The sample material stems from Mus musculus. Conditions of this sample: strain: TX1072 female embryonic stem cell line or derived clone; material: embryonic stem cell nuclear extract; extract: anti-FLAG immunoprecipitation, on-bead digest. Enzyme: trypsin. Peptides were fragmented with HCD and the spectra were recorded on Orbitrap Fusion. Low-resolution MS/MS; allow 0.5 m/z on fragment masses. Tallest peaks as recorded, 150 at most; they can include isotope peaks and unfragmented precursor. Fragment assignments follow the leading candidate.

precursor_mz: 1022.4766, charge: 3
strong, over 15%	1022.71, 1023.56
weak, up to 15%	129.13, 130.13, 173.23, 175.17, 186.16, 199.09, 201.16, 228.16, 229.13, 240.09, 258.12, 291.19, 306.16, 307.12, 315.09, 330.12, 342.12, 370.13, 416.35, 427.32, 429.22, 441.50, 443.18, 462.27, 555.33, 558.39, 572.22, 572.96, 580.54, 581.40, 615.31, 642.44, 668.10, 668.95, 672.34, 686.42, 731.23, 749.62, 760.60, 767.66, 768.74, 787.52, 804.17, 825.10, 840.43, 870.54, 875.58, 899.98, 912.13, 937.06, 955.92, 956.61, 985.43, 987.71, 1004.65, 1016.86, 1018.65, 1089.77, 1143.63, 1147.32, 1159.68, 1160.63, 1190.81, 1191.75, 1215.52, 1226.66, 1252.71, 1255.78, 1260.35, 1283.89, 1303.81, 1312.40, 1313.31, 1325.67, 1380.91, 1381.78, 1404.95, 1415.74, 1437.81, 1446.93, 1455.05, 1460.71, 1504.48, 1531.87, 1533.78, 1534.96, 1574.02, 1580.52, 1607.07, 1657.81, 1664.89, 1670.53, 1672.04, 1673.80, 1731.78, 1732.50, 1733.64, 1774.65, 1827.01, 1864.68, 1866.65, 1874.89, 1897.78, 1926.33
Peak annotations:
- p-H2O^3+, 1016.86
- y2, 306.16
- y24^2+, 1312.40
- y19^2+, 1089.77
- y27^3+, 955.92
- y21^2+, 1190.81
- y15^2+, 875.58
- y17^2+, 987.71
- b27^2+, 1380.91
- y13^2+, 760.60
- y26^3+, 937.06
- y20^2+, 1147.32
- y11^2+, 668.10
- y23^2+, 1283.89
- y1, 175.17
- y5, 615.31
- y14^2+, 825.10
- y7, 840.43
- b5, 443.18
- b2, 201.16
- b8, 686.42
- b3-H2O, 240.09
- a2, 173.23
- b4, 315.09
- y9^2+, 555.33
- b3, 258.12
- y26^2+, 1404.95
- b18, 1731.78
Putative peptide: LSGGQGGESDGFSHTEGQPQRLPQPPDMR [secure]
PTMs: none | Calculated monoisotopic mass: 3064.4057 Da | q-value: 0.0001 | Observed mass: 3064.408 Da